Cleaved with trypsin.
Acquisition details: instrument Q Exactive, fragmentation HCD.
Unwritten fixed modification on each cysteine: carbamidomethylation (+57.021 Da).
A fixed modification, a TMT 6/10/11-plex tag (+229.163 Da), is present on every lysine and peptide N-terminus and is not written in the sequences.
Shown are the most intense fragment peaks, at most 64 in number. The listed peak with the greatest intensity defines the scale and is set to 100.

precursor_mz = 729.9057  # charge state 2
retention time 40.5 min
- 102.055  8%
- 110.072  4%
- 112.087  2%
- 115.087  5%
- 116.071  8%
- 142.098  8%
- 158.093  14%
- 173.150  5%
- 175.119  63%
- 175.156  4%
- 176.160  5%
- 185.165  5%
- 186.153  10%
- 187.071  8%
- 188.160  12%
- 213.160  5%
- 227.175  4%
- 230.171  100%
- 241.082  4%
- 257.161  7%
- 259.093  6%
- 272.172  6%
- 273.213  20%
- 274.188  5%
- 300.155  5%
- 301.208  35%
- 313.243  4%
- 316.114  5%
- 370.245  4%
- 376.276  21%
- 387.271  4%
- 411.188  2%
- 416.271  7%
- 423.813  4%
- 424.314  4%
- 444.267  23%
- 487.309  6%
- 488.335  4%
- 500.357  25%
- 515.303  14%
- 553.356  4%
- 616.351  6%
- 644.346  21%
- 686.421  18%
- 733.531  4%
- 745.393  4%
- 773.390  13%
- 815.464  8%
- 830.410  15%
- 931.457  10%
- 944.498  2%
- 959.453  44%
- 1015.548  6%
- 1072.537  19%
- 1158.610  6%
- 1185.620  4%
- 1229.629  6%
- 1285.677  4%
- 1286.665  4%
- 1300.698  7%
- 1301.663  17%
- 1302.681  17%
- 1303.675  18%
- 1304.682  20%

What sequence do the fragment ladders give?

Precursor: m/z 729.9057; charge: 2+; neutral mass: 1457.797 Da.

y series from the C-terminal end, starting value H2O + H+ (19.018):
y1 175.119: +156.101 = R
y2 274.188: +99.069 = V
y3 387.271: +113.083 = L/I
y4 500.357: +113.086 = L/I
y 686.421: +186.064 = a mass that would fit W, or A + D, or E + G
y 815.464: +129.043 = E
y 944.498: +129.034 = E
y 1015.548: +71.050 = A
y 1158.610: +143.062 = E(+14.02)
Taking the last y ion from MH+ leaves 300.19 = A with the terminal +229.16

We read the b series from the N-terminus, starting from a proton (1.007):
b1 301.208: +300.201 = A with the terminal +229.16
b2 444.267: +143.059 = E(+14.02)
b3 515.303: +71.036 = A
b4 644.346: +129.043 = E
b5 773.390: +129.044 = E
b6 830.410: +57.020 = G
b7 959.453: +129.043 = E
b8 1072.537: +113.084 = L/I
b9 1185.620: +113.083 = L/I
Last b ion to whole peptide (MH+, less water): 255.17 = a mass that would fit R + V

Record: peptide AE(+14.02)AEEGELLVR, matched; mass 1457.793 Da, calculated. The steps do not tell L from I, so the letters chosen there are not shown by the ladders.

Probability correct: 90%
Fragment ions: imm(E) at 102.055 | imm(R-NH3) at 112.087 | y1-NH3 at 158.093 | y1 at 175.119 | internal-LV-CO at 185.165 | internal-EG at 187.071 | internal-LV at 213.160 | internal-LL at 227.175 | cleaved tag at 230.171 | internal-EE-H2O at 241.082 | y2-NH3 at 257.161 | internal-EE at 259.093 | a1 at 273.213 | y2 at 274.188 | internal-GEL at 300.155 | b1 at 301.208 | internal-EEG at 316.114 | y3-NH3 at 370.245 | y3 at 387.271 | a2 at 416.271 | b2 at 444.267 | a3 at 487.309 | y4 at 500.357 | b3 at 515.303 | a4 at 616.351 | b4 at 644.346 | y6 at 686.421 | a5 at 745.393 | b5 at 773.390 | y7 at 815.464 | b6 at 830.410 | a7 at 931.457 | y8 at 944.498 | b7 at 959.453 | y9 at 1015.548 | b8 at 1072.537 | y10 at 1158.610 | b9 at 1185.620